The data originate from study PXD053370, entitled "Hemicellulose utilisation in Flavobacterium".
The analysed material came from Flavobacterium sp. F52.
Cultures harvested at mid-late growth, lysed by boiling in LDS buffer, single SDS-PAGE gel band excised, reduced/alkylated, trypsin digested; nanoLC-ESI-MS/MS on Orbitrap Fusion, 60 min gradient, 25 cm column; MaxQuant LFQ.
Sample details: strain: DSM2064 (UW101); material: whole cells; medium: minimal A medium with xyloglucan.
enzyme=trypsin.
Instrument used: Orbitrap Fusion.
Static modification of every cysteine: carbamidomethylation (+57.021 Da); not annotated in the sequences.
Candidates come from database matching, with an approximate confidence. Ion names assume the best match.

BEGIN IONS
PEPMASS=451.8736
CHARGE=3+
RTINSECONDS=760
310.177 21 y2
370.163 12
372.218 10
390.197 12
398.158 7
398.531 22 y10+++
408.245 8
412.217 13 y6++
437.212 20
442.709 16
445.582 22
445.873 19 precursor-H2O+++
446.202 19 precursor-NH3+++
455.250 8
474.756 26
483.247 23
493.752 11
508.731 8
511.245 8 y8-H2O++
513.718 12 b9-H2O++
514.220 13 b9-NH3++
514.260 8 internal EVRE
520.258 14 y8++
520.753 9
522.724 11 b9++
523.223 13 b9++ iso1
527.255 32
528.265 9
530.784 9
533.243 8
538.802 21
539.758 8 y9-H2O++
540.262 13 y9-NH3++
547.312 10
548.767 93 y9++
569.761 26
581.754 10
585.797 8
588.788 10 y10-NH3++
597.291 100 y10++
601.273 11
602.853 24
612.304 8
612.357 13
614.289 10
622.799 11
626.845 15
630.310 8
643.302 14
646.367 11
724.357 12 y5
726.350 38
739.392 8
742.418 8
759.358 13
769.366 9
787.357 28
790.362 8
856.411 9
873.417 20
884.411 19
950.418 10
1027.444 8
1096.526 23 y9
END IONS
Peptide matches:
1. CPGSEVREEYK, 99%
Mods: only the fixed ones; Formula: C56H88N16O21S; Precursor error: -3.0 ppm; Intensity explained: 41%; Bond coverage: 6 of 10; Neutral mass: 1352.599 Da; Order not fixed by the main ion series: S4-E5, R7-E9, Y10-K11